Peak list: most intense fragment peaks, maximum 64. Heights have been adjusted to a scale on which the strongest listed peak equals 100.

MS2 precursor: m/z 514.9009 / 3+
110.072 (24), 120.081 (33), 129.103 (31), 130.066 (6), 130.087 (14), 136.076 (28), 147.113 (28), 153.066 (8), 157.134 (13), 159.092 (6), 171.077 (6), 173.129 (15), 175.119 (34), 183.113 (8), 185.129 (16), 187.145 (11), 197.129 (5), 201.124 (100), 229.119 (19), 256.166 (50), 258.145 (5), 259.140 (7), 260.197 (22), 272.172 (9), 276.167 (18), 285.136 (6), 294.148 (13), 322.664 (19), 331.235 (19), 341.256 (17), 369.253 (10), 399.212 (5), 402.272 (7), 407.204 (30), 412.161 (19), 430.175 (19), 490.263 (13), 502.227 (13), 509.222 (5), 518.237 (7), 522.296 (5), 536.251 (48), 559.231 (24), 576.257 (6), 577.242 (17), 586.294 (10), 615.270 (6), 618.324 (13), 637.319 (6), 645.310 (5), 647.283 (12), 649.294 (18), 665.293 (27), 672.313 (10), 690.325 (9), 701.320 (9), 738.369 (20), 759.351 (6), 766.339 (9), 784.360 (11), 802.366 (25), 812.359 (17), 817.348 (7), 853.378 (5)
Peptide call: EYHFISTEEMTR
Conf.: high
PTMs: none
Chemical formula: C67H99N17O23S
Theoretical neutral mass: 1541.6820 Da
Precursor error: -0.8 ppm
Share of listed intensity explained: 38%
Bond coverage: 9 of 11
Protein: 55 kDa erythrocyte membrane protein (MPP1, Q00013)
Position in protein: 330-341
Neutral mass: 1541.681 Da
Residues whose order the peaks leave open: E1-H3
Fragment annotation:
110.07 → immonium H
120.08 → immonium F
136.08 → immonium Y
175.12 → y1
259.14 → y2-NH3
276.17 → y2
407.20 → y3
412.16 → b3-H2O
430.18 → b3
509.22 → precursor-NH3³⁺
518.24 → y4-H2O
536.25 → y4
559.23 → b4-H2O
577.24 → b4
647.28 → y5-H2O
665.29 → y5
672.31 → b5-H2O
690.33 → b5
759.35 → b6-H2O
766.34 → y6
853.38 → y7

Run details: Species of origin: Homo sapiens. Experimental condition: time: 7 h; method: label-free. Digestion of the proteins employed trypsin. Fragmentation: HCD.